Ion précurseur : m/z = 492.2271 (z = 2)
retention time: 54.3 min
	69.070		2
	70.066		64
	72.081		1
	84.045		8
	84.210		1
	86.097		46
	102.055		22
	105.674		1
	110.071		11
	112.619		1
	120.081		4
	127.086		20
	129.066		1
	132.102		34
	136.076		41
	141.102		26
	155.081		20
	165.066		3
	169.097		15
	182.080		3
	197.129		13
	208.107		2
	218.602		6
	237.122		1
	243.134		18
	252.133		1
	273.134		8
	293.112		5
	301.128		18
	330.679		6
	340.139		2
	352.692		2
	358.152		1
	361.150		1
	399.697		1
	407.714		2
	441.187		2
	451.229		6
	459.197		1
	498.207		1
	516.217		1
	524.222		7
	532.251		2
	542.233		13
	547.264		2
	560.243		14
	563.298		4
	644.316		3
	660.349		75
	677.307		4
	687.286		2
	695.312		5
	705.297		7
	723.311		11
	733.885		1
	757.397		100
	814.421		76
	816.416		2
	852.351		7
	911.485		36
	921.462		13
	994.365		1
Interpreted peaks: 132.102 -> y(1); 301.128 -> b(2); 358.152 -> b(3); 459.197 -> b(4); 560.243 -> b(5); 723.311 -> b(6); 852.351 -> b(7); 243.134 -> y(2)-H2O; 340.139 -> b(3)-H2O; 441.187 -> b(4)-H2O; 542.233 -> b(5)-H2O; 705.297 -> b(6)-H2O; 273.134 -> a(2); 532.251 -> a(5); 695.312 -> a(6); 84.045 -> E-H2O immonium; 86.097 -> L/I immonium; 102.055 -> E immonium; 110.071 -> H immonium; 136.076 -> Y immonium
Suggested sequence: HYGTTYEI - 99%
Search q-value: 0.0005
Observed mass: 982.440 Da

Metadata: The sample analysed here came from Homo sapiens. The sample: extract: MHC class I immunoprecipitated peptides. Prep note: protease digestion skipped. For these measurements the instrument was orbitrap.